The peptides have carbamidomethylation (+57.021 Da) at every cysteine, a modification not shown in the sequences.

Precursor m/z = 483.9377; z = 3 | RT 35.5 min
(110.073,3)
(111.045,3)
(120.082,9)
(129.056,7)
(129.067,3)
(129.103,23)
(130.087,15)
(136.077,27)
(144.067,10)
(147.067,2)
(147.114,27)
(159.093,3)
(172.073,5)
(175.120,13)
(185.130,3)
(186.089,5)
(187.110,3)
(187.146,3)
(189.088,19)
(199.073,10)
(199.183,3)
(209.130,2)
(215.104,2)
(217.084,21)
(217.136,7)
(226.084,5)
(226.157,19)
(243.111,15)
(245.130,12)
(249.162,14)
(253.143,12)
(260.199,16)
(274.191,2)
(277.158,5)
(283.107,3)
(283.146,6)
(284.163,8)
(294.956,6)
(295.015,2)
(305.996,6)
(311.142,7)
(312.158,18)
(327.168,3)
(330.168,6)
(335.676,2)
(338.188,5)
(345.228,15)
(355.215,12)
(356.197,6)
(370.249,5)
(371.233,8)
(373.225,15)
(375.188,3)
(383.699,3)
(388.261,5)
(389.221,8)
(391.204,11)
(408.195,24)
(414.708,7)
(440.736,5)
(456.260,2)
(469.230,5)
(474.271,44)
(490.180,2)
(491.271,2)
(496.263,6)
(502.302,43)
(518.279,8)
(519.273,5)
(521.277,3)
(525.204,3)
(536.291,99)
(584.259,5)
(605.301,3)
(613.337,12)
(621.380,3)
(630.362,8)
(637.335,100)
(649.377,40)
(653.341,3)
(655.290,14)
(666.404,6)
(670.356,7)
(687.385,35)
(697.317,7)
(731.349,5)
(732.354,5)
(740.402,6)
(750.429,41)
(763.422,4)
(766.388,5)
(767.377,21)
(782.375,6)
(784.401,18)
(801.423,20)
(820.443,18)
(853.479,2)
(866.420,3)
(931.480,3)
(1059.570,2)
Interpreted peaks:
- y1+ +K, 147.114
- y2+ +I, 260.199
- y3+ +Q, 388.261
- y4+ +N, 502.302
- y5+ +Q, 630.362
- y6+ +G, 687.385
- y7+ +N, 801.423
- b2+ +KP, 226.157
- b3+ +F, 373.225
- b4+ +Y, 536.291
- b5+ +I, 649.377
- b6+ +N, 763.422
- b7+ +G, 820.443
- y1-H2O+, 129.103
- y1-NH3+, 130.087
- y3-H2O+, 370.249
- y3-NH3+, 371.233
- y5-NH3+, 613.337
- y6-NH3+, 670.356
- y7-NH3+, 784.401
- b2-NH3+, 209.130
- b3-H2O+, 355.215
- b3-NH3+, 356.197
- b4-H2O+, 518.279
- b8-NH3+, 931.480
- a3+, 345.228
- a5+, 621.380
- internal-NG, 172.073
- internal-GQ, 186.089
- internal-PF-CO, 217.136
- internal-QN, 243.111
- internal-PF, 245.130
- internal-YI-CO, 249.162
- internal-YI, 277.158
- internal-FY-CO, 283.146
- internal-FY, 311.142
- internal-PFY, 408.195
- internal-PFYI, 521.277
- imm. F, 120.082
- imm. Y, 136.077
Potential peptides:
1) KPFYINGQNQIK (confident, 99%)
Formula: C67H104N18O18
Error: +9.4 ppm
Bond coverage: 10 of 11
Protein's organism: Homo sapiens
Observed mass: 1448.791 Da

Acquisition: Organism: Homo sapiens. The experiment used HCD for fragmentation.